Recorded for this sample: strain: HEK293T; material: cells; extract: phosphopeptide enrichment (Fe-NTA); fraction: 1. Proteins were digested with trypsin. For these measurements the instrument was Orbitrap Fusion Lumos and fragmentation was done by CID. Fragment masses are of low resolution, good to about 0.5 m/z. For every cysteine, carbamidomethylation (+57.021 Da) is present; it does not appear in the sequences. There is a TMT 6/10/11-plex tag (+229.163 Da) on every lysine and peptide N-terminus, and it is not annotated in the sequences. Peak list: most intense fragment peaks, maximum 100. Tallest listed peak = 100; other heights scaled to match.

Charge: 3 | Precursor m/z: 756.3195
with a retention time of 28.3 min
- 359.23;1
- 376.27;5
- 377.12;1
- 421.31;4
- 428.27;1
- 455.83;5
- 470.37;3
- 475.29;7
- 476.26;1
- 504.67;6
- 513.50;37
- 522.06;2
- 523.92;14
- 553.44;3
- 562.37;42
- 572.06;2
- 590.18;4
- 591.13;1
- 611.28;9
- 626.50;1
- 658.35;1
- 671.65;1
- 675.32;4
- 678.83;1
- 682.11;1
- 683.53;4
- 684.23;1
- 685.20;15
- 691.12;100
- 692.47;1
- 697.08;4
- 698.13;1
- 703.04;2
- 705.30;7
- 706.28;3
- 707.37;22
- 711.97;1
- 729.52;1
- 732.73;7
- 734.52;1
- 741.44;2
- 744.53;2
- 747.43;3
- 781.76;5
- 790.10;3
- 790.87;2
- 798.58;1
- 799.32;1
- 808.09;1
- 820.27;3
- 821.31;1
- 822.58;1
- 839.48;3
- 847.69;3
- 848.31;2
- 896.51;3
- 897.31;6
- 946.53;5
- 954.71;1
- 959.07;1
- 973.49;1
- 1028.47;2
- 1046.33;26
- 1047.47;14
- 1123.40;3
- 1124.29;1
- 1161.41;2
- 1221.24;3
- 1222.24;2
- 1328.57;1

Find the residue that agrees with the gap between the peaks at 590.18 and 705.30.
The step is 115.12; aspartate (D) has residue mass 115.03 and matches it.

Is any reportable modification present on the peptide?
Yes, it has phosphorylation on S2 and phosphorylation on S6.

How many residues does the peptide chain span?
Its length is 14 residues.

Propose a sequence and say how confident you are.
ES(ph)RQES(ph)DPEDDDVK
Estimated probability: 0.99

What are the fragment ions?
y1 376.27
y1 13C 377.12
b5-H3PO4²⁺ 421.31
b5²⁺ 470.37
b6-H3PO4²⁺ 504.67
y7²⁺ 523.92
b7-H3PO4²⁺ 562.37
y3 590.18
y3 13C 591.13
b7²⁺ 611.28
b9-H3PO4²⁺ 675.32
y4 705.30
y4 13C 706.28
b10-H3PO4²⁺ 732.73
y11-H3PO4²⁺ 744.53
b10²⁺ 781.76
b11-H3PO4²⁺ 790.10
y5 820.27
y5 13C 821.31
b11²⁺ 839.48
b12-H3PO4²⁺ 847.69
b13-H3PO4²⁺ 897.31
y7 1046.33
y7 13C 1047.47
b7-H3PO4 1123.40
b7-H3PO4 13C 1124.29
b7 1221.24
b7 13C 1222.24

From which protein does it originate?
Pinin (PNN, Q9H307), residues 95 to 108.